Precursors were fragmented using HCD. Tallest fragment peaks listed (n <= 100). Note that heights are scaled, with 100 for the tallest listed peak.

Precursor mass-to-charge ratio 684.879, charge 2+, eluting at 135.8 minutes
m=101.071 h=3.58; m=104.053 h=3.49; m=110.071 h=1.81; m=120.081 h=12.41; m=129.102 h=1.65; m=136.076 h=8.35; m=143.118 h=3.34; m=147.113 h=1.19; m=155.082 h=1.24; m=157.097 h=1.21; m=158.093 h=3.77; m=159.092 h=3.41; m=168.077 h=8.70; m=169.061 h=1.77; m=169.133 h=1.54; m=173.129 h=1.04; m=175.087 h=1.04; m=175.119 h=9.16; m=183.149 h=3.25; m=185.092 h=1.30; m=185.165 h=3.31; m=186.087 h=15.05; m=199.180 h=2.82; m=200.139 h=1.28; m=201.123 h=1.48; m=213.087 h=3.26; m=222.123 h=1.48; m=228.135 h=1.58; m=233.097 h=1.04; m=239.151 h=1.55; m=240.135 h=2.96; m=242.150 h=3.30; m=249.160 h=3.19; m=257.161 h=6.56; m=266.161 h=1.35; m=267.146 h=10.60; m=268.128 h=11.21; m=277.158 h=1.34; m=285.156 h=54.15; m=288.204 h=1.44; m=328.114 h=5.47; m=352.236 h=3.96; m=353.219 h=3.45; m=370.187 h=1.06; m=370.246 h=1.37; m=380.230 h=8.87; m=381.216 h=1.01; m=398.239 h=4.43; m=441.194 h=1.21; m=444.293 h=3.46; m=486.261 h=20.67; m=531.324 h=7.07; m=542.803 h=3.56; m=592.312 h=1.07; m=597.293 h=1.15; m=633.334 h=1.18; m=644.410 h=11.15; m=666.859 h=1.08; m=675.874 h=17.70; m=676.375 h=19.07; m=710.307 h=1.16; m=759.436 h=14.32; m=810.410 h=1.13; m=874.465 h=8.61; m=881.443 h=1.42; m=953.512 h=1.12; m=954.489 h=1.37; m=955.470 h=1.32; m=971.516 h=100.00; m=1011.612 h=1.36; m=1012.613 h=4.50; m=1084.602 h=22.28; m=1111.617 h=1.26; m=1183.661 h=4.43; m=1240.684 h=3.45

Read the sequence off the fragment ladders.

The precursor appears at m/z 684.879 with charge 2+; its neutral mass is 1367.743 Da.

Start at 19.018 (water plus a proton) and follow the y series from the C-terminus:
y1 175.119: +156.101 = R
y2 288.204: +113.085 = L/I
y ion 444.293: +156.089 = a gap consistent with R, or G + V
y ion 531.324: +87.031 = S
y ion 644.410: +113.086 = L/I
y ion 759.436: +115.026 = D
y ion 874.465: +115.029 = D
y ion 971.516: +97.051 = P
y ion 1084.602: +113.086 = L/I
y ion 1183.661: +99.059 = V
y ion 1240.684: +57.023 = G
Remainder from the last y ion to MH+: 128.07 = Q

b series from the N-terminal end, starting value H+ (1.007):
b2 186.087: +185.080 = a gap consistent with A + N, or G + Q
b3 285.156: +99.069 = V
b4 398.239: +113.083 = L/I

What the steps support is QGVLPDDLS[156.089 Da]LR; they leave the rest open. I and L are not distinguished.

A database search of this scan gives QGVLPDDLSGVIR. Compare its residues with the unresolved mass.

GV accounts for the 156.089 gap (calc. 156.090).
Its calculated mass is 1367.741 Da, and the precursor gives 1367.743.

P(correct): 99%
Fragment assignments: a1 = 101.071, internal GV-CO = 129.102, internal GV = 157.097, a2 = 158.093, b2-H2O = 168.077, b2-NH3 = 169.061, internal LS-CO = 173.129, y1 = 175.119, internal PD-CO = 185.092, b2 = 186.087, internal LS = 201.123, internal PD = 213.087, a3 = 257.161, b3-H2O = 267.146, b3-NH3 = 268.128, b3 = 285.156, y2 = 288.204, internal PDD = 328.114, y3-NH3 = 370.246, b4-H2O = 380.230, b4-NH3 = 381.216, b4 = 398.239, y4 = 444.293, y9++ = 486.261, y5 = 531.324, y10++ = 542.803, b6-H2O = 592.312, y6 = 644.410, precursor-H2O++ = 675.874, precursor-H2O++ isotope = 676.375, y7 = 759.436, y8 = 874.465, y9-H2O = 953.512, y9-NH3 = 954.489, y9 = 971.516, y10 = 1084.602, y11 = 1183.661, y12 = 1240.684